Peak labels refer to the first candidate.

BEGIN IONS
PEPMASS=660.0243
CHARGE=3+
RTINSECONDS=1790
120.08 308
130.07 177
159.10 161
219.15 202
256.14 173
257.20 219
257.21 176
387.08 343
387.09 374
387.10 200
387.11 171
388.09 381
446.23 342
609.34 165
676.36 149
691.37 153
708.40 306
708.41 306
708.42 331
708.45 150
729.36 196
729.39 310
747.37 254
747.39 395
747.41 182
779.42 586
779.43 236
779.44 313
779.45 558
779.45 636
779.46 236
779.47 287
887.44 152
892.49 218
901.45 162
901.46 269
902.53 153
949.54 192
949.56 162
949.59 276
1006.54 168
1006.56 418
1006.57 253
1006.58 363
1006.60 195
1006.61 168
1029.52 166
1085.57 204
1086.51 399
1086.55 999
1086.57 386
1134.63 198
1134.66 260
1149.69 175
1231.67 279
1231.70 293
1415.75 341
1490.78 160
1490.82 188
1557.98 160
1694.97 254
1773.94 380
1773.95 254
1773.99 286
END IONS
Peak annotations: y5 = 609.34, y6 = 708.40, y7 = 779.44, y9 = 949.54, y10 = 1006.57, y12 = 1134.63, y13 = 1231.67, b7 = 747.37, b9 = 901.45, b11 = 1029.52, b12 = 1086.55, b18 = 1773.94, y6-NH3 = 691.37, y19-H2O = 1773.95, b7-H2O = 729.39, a2 = 256.14, imm F = 120.08
Suggested sequence: WPPPPATPGAGGLAVRTFVS (99%)
Calculated monoisotopic mass: 1977.0472 Da; Error: +1.9 ppm; Share of listed intensity explained: 28%; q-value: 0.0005; Protein match: N-acetylglucosamine-1-phosphodiester alpha-N-acetylglucosaminidase (NAGPA, Q9UK23); Precursor neutral mass: 1977.051 Da

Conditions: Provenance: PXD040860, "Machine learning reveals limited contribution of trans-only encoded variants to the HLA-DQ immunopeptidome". The biological material was derived from Homo sapiens. Recorded for this sample: run type: fraction series; strain: IHW09090; material: HLA-homozygous B lymphoblastoid cells; medium: RPMI with 15% fetal bovine serum and sodium pyruvate; extract: HLA-DQ-bound peptides (SPVL3 antibody affinity eluate); fraction: RP-HPLC fraction 24. No protease digestion was performed before the peptides were measured. Measurements were performed with TripleTOF 5600 as the instrument.